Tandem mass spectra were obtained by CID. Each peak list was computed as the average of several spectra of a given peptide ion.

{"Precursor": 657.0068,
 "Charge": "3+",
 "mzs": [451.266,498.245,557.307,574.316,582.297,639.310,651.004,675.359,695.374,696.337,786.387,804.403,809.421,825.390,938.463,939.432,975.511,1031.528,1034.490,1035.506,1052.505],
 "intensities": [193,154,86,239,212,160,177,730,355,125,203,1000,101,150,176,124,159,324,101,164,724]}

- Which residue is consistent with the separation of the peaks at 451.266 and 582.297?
  The match is methionine (M): gap 131.031, residue mass 131.040.

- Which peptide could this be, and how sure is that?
  1) LTVHMLGGEGGLETEQIGK: 99%

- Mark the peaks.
  y5	574.316
y6	675.359
y7	804.403
y10	1031.528
b4	451.266
b5	582.297
b6	695.374
b8	809.421
b9	938.463
b10++	498.245
b11	1052.505
y7-H2O	786.387
b11-H2O	1034.490
precursor-H2O+++	651.004